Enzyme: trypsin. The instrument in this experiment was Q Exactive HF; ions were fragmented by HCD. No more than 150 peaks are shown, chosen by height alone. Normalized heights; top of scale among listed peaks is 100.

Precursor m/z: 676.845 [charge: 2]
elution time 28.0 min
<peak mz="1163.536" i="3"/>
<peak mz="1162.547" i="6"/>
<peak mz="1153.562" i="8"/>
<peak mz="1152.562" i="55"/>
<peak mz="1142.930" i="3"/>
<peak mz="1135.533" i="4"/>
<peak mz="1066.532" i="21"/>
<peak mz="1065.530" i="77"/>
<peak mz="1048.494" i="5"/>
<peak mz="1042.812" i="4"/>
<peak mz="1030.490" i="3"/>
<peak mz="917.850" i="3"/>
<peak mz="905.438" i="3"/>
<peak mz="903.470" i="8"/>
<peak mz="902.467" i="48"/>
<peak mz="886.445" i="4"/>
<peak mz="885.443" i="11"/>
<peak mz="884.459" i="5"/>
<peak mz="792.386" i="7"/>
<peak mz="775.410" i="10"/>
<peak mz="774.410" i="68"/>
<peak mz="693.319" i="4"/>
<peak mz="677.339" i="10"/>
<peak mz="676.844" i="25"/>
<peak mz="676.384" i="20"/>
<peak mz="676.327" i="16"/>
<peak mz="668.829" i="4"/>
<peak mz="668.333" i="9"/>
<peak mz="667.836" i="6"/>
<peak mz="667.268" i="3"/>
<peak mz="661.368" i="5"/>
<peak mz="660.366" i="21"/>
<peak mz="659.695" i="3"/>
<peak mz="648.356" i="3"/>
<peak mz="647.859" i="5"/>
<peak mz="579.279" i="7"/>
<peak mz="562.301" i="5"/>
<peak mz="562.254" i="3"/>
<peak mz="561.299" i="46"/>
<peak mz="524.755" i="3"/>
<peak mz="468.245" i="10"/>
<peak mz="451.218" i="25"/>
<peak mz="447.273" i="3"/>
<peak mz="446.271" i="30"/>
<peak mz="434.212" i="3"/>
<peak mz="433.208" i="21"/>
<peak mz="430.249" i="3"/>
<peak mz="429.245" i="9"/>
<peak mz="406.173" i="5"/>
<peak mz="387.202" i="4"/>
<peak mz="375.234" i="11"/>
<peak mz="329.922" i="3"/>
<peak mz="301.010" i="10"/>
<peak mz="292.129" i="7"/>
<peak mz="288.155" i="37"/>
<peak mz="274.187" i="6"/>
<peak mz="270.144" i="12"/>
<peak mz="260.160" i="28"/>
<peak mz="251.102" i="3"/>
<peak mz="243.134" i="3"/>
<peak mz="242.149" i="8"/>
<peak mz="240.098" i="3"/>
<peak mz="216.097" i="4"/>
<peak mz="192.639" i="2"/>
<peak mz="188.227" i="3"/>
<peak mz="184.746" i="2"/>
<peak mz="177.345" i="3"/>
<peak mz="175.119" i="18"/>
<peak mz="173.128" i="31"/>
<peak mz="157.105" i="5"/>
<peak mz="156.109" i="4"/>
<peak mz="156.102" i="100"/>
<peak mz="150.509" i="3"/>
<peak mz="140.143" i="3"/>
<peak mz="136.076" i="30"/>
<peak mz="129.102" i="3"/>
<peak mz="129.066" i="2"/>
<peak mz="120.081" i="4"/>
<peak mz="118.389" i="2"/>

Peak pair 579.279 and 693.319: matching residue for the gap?
The distance between the peaks is 114.040, which fits the residue mass of asparagine (N), 114.043.

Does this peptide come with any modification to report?
Yes, specifically lactylation on K1.

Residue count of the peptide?
Length: 11 residues.

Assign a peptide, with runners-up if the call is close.
K[Lactyl]SYQNVDATVR, probability 90%

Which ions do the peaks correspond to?
136.076 (Y immonium), 173.128 (a1+), 175.119 (y1+), 251.102 (SY internal), 260.160 (a2+), 270.144 (b2-H2O+), 274.187 (y2+), 288.155 (b2+), 292.129 (YQ internal), 375.234 (y3+), 406.173 (YQN internal), 429.245 (y4-NH3+), 430.249 (y4-NH3+ iso1), 433.208 (b3-H2O+), 434.212 (b3-H2O+ iso1), 446.271 (y4+), 447.273 (y4+ iso1), 451.218 (b3+), 524.755 (y9-NH3++), 561.299 (y5+), 562.254 (b4-NH3+), 562.301 (y5+ iso1), 579.279 (b4+), 660.366 (y6+), 661.368 (y6+ iso1), 667.836 (prec-H2O++), 668.333 (prec-NH3++), 668.829 (prec-NH3++ iso1), 676.844 (prec++), 693.319 (b5+), 774.410 (y7+), 775.410 (y7+ iso1), 792.386 (b6+), 884.459 (y8-H2O+), 885.443 (y8-NH3+), 886.445 (y8-NH3+ iso1), 902.467 (y8+), 903.470 (y8+ iso1), 1065.530 (y9+), 1066.532 (y9+ iso1), 1135.533 (y10-NH3+), 1152.562 (y10+), 1153.562 (y10+ iso1)

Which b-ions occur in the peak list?
b2, b3, b4, b5 and b6.

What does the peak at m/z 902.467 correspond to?
The peak at m/z 902.467 is assigned to y8+, which represents the last 8 residues (QNVDATVR), charge 1+.

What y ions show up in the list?
y1, y2, y3, y4, y5, y6, y7, y8, y9 and y10.

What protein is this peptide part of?
Chitinase-like protein Idgf4 (LOC113205255, A0A9C6U7Z1, Frankliniella occidentalis), residues 265 to 275; the same sequence is also encoded elsewhere (other genes: 1).